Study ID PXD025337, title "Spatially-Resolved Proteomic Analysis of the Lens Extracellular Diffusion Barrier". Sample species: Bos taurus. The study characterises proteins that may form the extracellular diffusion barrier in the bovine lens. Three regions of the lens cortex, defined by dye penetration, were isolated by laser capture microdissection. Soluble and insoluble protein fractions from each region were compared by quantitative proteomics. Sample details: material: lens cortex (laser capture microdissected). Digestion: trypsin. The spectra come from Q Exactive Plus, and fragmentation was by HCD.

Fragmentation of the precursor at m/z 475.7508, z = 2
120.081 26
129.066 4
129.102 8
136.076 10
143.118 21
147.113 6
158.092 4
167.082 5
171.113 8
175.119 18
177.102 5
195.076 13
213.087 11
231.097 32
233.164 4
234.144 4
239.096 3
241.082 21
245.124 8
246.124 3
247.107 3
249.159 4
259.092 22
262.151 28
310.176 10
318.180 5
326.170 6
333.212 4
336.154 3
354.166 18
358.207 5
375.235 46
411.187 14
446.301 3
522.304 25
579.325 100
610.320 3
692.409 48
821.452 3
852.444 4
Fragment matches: y_5 at 579.325; y_6 at 692.409; y_3 at 375.235; a_2 at 231.097; y_2 at 262.151; Imm-F at 120.081; y_4 at 522.304; b_2 at 259.092; b_2-H2O at 241.082; LG-CO internal at 143.118; b_3-H2O at 354.166; y_1 at 175.119; b_4-H2O at 411.187; LG internal at 171.113; y_2-NH3 at 245.124; LGF internal at 318.180; y_3-NH3 at 358.207; y_1-NH3 at 158.092; y_7 at 821.452
Peptide call: EELGFLSR (high)
Explained intensity: 80%
Bond coverage: 7 of 7
From protein: Phakinin (BFSP2, Q28177)
Position in protein: 232-239
Protein's organism: Bos taurus
Order not shown by the fragments: none